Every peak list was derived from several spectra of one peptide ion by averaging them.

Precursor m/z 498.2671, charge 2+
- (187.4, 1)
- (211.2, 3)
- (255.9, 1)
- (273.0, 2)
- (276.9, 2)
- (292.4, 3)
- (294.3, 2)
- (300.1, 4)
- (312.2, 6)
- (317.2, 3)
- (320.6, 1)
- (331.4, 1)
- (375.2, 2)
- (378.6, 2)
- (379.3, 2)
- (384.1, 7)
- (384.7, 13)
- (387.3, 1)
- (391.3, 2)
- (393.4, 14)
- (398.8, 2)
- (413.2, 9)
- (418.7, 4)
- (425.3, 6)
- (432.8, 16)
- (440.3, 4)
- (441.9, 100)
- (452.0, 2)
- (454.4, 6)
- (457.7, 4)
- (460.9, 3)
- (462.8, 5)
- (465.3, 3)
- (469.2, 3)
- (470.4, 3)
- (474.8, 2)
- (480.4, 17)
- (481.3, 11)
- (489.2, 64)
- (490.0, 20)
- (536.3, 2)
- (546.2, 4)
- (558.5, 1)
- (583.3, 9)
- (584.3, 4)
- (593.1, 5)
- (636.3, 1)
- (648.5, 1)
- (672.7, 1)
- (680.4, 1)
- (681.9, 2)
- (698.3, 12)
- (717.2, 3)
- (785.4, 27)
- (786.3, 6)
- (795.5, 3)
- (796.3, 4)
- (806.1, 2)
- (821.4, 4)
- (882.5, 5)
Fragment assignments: y2 +HR at 312.2, y3 +L at 425.3, y5 +SA at 583.3, y6 +D at 698.3, y7 +S at 785.4, y7++ at 393.4, y8 +P at 882.5, y8++ at 441.9, b2 +LP at 211.2, b4 +SD at 413.2, b8 at 821.4, y8-H2O++ at 432.8, precursor-H2O++ at 489.2, y5 M+1 at 584.3, y7 M+1 at 786.3
Candidate: LPSDSALHR
Est. probability: 0.99
Modified residues: none | Explained intensity: 63% | Backbone bonds with an ion: 7 of 8 | Taxon: Schizosaccharomyces pombe | Residues whose order the peaks leave open: S5-A6

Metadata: The specimen is from Schizosaccharomyces pombe. The spectra were recorded with CID fragmentation. Fragment m/z values are accurate only to about 0.5.